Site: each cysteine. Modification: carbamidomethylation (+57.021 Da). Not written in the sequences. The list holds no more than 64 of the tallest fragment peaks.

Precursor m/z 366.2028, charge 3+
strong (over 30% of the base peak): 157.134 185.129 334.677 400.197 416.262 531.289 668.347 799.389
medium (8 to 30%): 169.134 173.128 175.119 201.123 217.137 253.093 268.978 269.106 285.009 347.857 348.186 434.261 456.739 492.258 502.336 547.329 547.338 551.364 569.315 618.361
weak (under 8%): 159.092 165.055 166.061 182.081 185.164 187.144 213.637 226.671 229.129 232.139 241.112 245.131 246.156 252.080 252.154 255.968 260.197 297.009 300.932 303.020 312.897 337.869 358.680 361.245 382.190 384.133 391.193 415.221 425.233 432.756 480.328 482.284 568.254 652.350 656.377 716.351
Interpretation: LALMHDGLAR
Certainty: 0.99
Competing matches: n/a
Modified residues: none
Chemical formula: C47H81N15O13S
Monoisotopic mass: 1095.5859 Da
Precursor error: +0.6 ppm
Bonds covered: 8 of 9
Precursor neutral mass: 1095.587 Da
Order not shown by the fragments: G7-L8
Ion assignments:
m/z 157.134: a2
m/z 175.119: y1
m/z 185.129: b2
m/z 217.137: LM-CO internal
m/z 229.129: y2-NH3
m/z 241.112: MH-CO internal
m/z 245.131: LM internal
m/z 246.156: y2
m/z 253.093: HD internal
m/z 269.106: MH internal
m/z 334.677: y6²⁺
m/z 382.190: LMH internal
m/z 384.133: MHD internal
m/z 391.193: y7-H2O²⁺
m/z 400.197: y7²⁺
m/z 416.262: y4
m/z 456.739: y8²⁺
m/z 492.258: y9²⁺
m/z 531.289: y5
m/z 668.347: y6
m/z 799.389: y7

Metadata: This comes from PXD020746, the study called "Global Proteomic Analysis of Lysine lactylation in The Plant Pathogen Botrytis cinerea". Recorded for this sample: organism: Botrytis cinerea; strain: B05.10; material: mycelium; genotype: wild type; medium: YEPD; extract: anti-lactyllysine enriched tryptic peptides. Digestion of the proteins employed trypsin. Instrument used: Q Exactive HF. Fragmentation used: HCD.